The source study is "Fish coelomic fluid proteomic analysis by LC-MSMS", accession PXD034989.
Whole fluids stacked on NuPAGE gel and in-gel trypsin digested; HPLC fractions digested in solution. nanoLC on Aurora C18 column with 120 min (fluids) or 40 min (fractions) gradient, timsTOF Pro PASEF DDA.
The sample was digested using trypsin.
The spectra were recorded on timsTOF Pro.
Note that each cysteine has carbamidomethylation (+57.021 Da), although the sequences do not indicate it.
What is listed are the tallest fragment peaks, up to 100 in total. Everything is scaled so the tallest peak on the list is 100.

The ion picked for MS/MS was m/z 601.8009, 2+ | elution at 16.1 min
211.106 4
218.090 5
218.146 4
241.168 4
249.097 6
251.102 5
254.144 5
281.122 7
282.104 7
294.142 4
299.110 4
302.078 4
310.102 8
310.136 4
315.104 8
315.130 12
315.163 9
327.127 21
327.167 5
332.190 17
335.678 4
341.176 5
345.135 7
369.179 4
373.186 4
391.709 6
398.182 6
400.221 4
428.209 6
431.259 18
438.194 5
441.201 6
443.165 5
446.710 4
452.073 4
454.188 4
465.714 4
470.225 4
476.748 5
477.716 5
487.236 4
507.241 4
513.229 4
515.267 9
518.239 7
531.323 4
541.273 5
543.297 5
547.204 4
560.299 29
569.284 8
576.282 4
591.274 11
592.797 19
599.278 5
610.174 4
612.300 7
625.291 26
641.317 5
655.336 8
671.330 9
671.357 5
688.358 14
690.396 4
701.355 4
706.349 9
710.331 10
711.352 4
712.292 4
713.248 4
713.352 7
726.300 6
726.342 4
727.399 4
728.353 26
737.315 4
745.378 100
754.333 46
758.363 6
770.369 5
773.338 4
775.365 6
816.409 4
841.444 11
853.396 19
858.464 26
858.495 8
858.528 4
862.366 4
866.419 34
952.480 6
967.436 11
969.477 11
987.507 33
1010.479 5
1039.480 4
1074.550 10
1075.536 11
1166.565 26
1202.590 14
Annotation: 218.146 = y2, 332.190 = y3, 431.259 = y4, 560.299 = y5, 688.358 = y6, 745.378 = y7, 858.464 = y8, 987.507 = y9, 1074.550 = y10, 345.135 = b3, 315.163 = y3-17, 671.330 = y6-17, 335.678 = y6-18^2, 728.353 = y7-17, 841.444 = y8-17, 327.127 = b3-18, 441.201 = b4-17, 625.291 = b6-18, 754.333 = b7-18, 853.396 = b8-18, 967.436 = b9-18, 592.797 = precursor-18^2, 1202.590 = precursor, 315.130 = int. GQE, 428.209 = int. ELGQ
Proposed sequence: QSELGQEVNAK, probability 99%
Mods: none
Calculated mass: 1201.5939 Da
Precursor mass error: -5.5 ppm
Explained intensity: 52%
Bonds covered: 9 of 10
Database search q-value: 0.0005
From protein: Apolipoprotein A-IV (LOC116047179, A0A8C9X325)
Neutral mass: 1201.587 Da